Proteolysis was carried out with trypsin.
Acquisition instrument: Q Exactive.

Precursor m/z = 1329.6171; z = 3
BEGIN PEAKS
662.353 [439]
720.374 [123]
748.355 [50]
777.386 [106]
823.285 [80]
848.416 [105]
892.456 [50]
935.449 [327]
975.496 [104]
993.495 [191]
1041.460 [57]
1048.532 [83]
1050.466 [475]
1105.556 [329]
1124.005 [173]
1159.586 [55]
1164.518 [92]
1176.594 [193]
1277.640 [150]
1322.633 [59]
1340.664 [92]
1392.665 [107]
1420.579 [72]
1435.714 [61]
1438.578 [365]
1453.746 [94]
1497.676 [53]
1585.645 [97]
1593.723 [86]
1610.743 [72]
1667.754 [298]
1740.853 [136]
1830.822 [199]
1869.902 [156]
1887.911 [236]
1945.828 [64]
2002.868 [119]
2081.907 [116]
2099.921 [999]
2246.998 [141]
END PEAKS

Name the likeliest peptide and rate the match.
YLGPFSVQTPSYLTGEFPGDYGW(+31.99)DTAGLSADPEAFAK, 90%

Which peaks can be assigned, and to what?
y20 at 2099.921, y20++ at 1050.466, y6 at 662.353, y11 at 1105.556, y9 at 935.449, y16 at 1667.754, b17 at 1887.911, y17 at 1830.822, y12 at 1176.594, b9 at 993.495, y21++ at 1124.005, b17-H2O at 1869.902, y13 at 1277.640, y21 at 2246.998, b16 at 1740.853, y19 at 2002.868, y20-H2O at 2081.907, y14 at 1392.665, y7 at 777.386, y8 at 848.416, b9-H2O at 975.496, b13 at 1453.746, b12 at 1340.664, y15-NH3 at 1593.723, y10 at 1048.532, y15 at 1610.743, y18 at 1945.828, b13-H2O at 1435.714, b12-H2O at 1322.633, y20-H2O++ at 1041.460, b11-H2O at 1159.586, y28++ at 1497.676, b8 at 892.456

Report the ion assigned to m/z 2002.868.
Assignment for m/z 2002.868: y19, i.e. the last 19 residues (GDYGWDTAGLSADPEAFAK), charge 1+.

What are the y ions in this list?
y6, y7, y8, y9, y10, y11, y12, y13, y14, y15, y16, y17, y18, y19, y20, y21 and y28.

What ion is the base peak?
Assignment for m/z 2099.921: y20, i.e. the last 20 residues (PGDYGWDTAGLSADPEAFAK), charge 1+.

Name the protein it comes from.
Chlorophyll a-b binding protein 3, chloroplastic (LHCB3, Q9S7M0), residues 55 to 91.